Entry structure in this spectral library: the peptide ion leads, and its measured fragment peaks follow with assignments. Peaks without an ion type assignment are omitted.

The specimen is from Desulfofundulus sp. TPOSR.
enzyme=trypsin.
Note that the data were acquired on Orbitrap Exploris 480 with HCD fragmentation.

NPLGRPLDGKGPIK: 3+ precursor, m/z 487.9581
569.343(100) y(11)++
625.885(73) y(12)++
449.944(69) y(13)+++
129.103(26) y(1)-H2O
300.198(26) y(6)++
147.113(22) y(1)
674.413(21) y(13)++
414.273(17) y(4)
482.289(15) p-NH3+++
599.392(11) y(6)
130.087(10) y(1)-NH3
560.339(9) y(11)-H2O++
184.109(9) a(2)
155.082(8) GP internal
308.162(8) b(3)-NH3
195.078(7) b(2)-NH3
616.872(6) y(12)-H2O++
325.190(6) b(3)
212.105(6) b(2)
924.559(5) y(9)
714.414(5) y(7)
Conf.: 99%

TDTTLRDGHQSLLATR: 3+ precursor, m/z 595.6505
660.407(100) y(6)
784.933(76) y(14)++
589.977(52) p-NH3+++
788.467(47) y(7)
460.291(39) y(4)
563.270(37) b(10)++
217.083(36) b(2)
734.409(35) y(13)++
997.474(33) b(9)
842.446(32) y(15)++
573.375(29) y(5)
523.625(24) y(14)+++
189.088(24) a(2)
606.783(24) b(11)++
589.648(22) p-H2O+++
803.388(21) b(7)
776.416(21) y(14)-NH3++
110.072(21) imm(H)
499.242(21) b(9)++
347.204(20) y(3)
385.731(19) y(7)-H2O++
683.883(19) y(12)++
101.071(18) imm(Q)
860.411(16) b(8)
175.121(16) y(1)
597.782(15) b(11)-H2O++
329.185(13) QSL internal
491.780(13) y(9)++
145.098(12) AT-CO internal
490.235(10) b(9)-H2O++
771.444(9) y(7)-NH3
627.843(9) y(11)++ iso1
561.965(9) y(15)+++
627.342(9) y(11)++
725.895(8) y(13)-NH3++
173.093(8) AT internal
483.266(8) y(9)-NH3++
654.326(7) b(12)-H2O++
775.931(7) y(14)-H2O++
554.266(7) b(10)-H2O++
642.402(6) y(6)-H2O
401.170(6) b(4)-H2O
Conf.: 99%